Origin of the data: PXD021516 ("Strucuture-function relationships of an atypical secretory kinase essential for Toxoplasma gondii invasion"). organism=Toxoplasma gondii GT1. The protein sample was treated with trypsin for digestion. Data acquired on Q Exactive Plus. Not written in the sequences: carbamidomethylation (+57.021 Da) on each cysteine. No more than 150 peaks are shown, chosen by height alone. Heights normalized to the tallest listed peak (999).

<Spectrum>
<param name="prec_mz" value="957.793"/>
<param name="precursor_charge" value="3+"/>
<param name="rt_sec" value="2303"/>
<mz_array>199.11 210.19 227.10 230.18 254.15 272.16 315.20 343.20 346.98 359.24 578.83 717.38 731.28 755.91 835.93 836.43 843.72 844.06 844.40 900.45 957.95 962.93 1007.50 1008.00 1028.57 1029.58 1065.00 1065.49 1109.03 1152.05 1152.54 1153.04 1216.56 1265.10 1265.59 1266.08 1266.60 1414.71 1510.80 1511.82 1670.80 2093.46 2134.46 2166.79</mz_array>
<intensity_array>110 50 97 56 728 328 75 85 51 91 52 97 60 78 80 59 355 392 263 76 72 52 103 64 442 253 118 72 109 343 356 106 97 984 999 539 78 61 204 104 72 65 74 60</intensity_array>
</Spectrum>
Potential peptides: {"ASLAPESSDVDECPAGEKPTLTAADIAR": "90%"}
Modifications: only the fixed ones; Theoretical neutral mass: 2870.3604 Da; Share of listed intensity explained: 54%; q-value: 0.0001; Protein's organism: Toxoplasma gondii
Peak labels: internal-PT (199.11) | internal-PE (227.10) | b3-H2O (254.15) | b3 (272.16) | a4 (315.20) | b4 (343.20) | y3 (359.24) | y11++ (578.83) | y7 (717.38) | y15++ (755.91) | y16++ (835.93) | y16++ isotope (836.43) | y17++ (900.45) | y19++ (1007.50) | y19++ isotope (1008.00) | y10 (1028.57) | y10 isotope (1029.58) | y20++ (1065.00) | y20++ isotope (1065.49) | y22++ (1152.05) | y23++ (1216.56) | y24++ (1265.10) | y15 (1510.80)